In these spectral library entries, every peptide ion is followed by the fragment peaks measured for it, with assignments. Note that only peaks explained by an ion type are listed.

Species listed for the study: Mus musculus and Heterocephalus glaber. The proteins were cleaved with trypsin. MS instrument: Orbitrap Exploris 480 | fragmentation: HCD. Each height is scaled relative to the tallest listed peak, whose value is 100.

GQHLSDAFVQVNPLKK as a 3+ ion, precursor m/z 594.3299
110.071: 100 = imm. H
120.081: 29 = imm. F
129.102: 16 = y1-H2O
147.114: 6 = y1
275.208: 8 = y2
323.147: 8 = b3
339.241: 7 = int PLK
405.247: 5 = y7-NH3++
428.702: 5 = b8++
436.232: 5 = b4
485.345: 23 = y4
599.389: 16 = y5
638.288: 5 = b6
698.456: 21 = y6
709.328: 33 = b7
809.491: 17 = y7-NH3
826.514: 24 = y7
856.395: 36 = b8
925.587: 10 = y8
955.470: 10 = b9
Match probability: 99%

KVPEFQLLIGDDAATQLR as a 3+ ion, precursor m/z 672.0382
120.081: 17 = imm. F
365.205: 14 = b6++
416.260: 10 = y3
421.745: 11 = b7++
502.232: 13 = int PEFQ
517.310: 40 = y4
588.350: 41 = y5
601.324: 10 = b5
615.313: 22 = int PEFQL
659.387: 40 = y6
728.404: 18 = int PEFQLL
729.396: 45 = b6
774.407: 20 = y7
814.483: 14 = a7
842.480: 41 = b7
889.445: 21 = y8
946.465: 100 = y9
955.562: 28 = b8
1059.545: 50 = y10
Match probability: 99%

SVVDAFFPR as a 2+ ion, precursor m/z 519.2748
112.087: 2 = imm. R-NH3
120.081: 9 = imm. F
159.113: 100 = a2
169.098: 2 = b2-H2O
175.119: 11 = y1
187.108: 52 = b2
215.103: 11 = int VD
255.145: 16 = y2-NH3
272.171: 11 = y2
286.139: 6 = int VDA
286.177: 3 = b3
334.140: 4 = int DAF
402.211: 5 = y3-NH3
419.241: 17 = y3
433.207: 2 = int VDAF
481.210: 2 = int DAFF
566.309: 26 = y4
637.346: 69 = y5
734.363: 2 = y6-H2O
752.373: 86 = y6
851.442: 88 = y7
Match probability: 99%

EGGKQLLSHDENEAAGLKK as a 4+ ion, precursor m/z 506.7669
110.071: 8 = imm. H
129.102: 100 = y1-H2O
130.086: 8 = y1-NH3
147.113: 12 = y1
186.124: 10 = int GK
201.124: 4 = int LS
223.162: 10 = y4++
225.100: 6 = int SH
242.153: 5 = int QL
242.185: 9 = int LK
257.197: 6 = y2-H2O
258.680: 15 = y5++
275.209: 20 = y2
294.197: 6 = y6++
340.126: 5 = int SHD
354.178: 7 = b4-H2O
445.314: 56 = y4
482.237: 19 = b5-H2O
516.351: 86 = y5
524.266: 18 = b10-H2O++
533.272: 7 = b10++
587.388: 23 = y6
588.785: 23 = b11-H2O++
595.323: 23 = b6-H2O
597.792: 11 = b11++
613.326: 7 = b6
640.812: 9 = y12-H2O++
645.806: 47 = b12-H2O++
654.815: 37 = b12++
706.357: 5 = y13++
708.399: 11 = b7-H2O
710.334: 27 = b13-H2O++
710.829: 29 = b13-NH3++
719.338: 27 = b13++
726.419: 8 = b7
746.348: 8 = b14-NH3++
754.854: 5 = b14++
Match probability: 99%

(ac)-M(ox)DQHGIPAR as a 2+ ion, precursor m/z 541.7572
110.072: 24 = imm. H
175.120: 23 = y1
190.053: 32 = b1
241.084: 5 = b2-CH4SO
244.093: 6 = int DQ
246.156: 3 = y2
305.082: 6 = b2
325.690: 26 = y6++
326.184: 16 = y3-NH3
343.209: 75 = y3
369.143: 5 = b3-CH4SO
381.208: 20 = y7-NH3++
389.720: 5 = y7++
447.231: 8 = y8++
456.293: 13 = y4
509.757: 62 = precursor-CH4SO++
513.315: 100 = y5
563.221: 11 = b5-CH4SO
570.198: 10 = b4
627.219: 20 = b5
650.374: 56 = y6
676.307: 11 = b6-CH4SO
712.312: 7 = a6
740.301: 9 = b6
761.406: 8 = y7-NH3
778.432: 8 = y7
893.460: 20 = y8
Match probability: 99%

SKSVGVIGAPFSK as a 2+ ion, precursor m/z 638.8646
129.102: 100 = y1-H2O
130.087: 4 = y1-NH3
147.113: 11 = y1
159.113: 6 = int SV-CO
187.108: 4 = int SV
198.124: 10 = b2-H2O
216.134: 37 = b2
234.145: 15 = y2
245.129: 7 = int PF
285.156: 13 = b3-H2O
303.166: 18 = b3
315.204: 6 = int KSV
332.161: 5 = int PFS
343.198: 9 = int SVGV
381.214: 5 = y3
402.235: 9 = b4
460.255: 5 = y4-H2O
478.266: 76 = y4
549.309: 7 = y5
558.324: 6 = b6
606.322: 37 = y6
719.408: 28 = y7
799.469: 10 = b9
875.500: 40 = y9
974.571: 14 = y10
1061.603: 44 = y11
Match probability: 90%